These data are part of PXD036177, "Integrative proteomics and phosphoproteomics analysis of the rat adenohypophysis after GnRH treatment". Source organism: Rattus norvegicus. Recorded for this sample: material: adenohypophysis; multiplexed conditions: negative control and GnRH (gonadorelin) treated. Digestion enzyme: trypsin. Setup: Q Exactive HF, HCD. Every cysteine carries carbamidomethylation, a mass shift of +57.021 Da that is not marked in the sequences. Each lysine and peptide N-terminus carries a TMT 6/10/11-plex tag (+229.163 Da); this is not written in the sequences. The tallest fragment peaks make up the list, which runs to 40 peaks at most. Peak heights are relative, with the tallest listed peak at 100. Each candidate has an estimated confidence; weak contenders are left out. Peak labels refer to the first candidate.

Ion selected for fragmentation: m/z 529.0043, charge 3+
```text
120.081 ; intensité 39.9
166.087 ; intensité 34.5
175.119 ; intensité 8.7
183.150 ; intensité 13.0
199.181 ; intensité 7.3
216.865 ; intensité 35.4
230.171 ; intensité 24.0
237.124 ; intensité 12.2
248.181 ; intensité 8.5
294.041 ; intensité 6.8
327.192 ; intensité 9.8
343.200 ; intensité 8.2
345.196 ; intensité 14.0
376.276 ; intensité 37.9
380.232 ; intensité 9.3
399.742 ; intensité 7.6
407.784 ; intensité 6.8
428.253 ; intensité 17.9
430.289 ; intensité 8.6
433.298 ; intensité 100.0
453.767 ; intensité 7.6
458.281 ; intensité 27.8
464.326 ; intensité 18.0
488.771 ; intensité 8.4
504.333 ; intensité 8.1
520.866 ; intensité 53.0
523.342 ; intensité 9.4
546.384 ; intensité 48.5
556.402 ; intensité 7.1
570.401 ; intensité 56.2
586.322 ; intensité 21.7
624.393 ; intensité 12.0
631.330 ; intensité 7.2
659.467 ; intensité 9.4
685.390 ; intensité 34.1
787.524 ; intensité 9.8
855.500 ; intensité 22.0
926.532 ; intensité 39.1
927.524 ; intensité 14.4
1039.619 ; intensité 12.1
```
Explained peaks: 376.276 = y(1), 433.298 = y(2), 546.384 = y(3), 659.467 = y(4), 787.524 = y(6), 586.322 = b(3), 685.390 = b(4), 855.500 = b(6), 926.532 = b(7), 1039.619 = b(8), 230.171 = cleaved tag
Matches:
- PMQVIGALIGK (99%)
Modifications: only the fixed ones | Formula: C67[13C]8H131N15[15N]2O17S | Calculated mass: 1583.9839 Da | Cleavages seen: 8 of 10 | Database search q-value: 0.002 | Residues whose order the peaks leave open: P1-Q3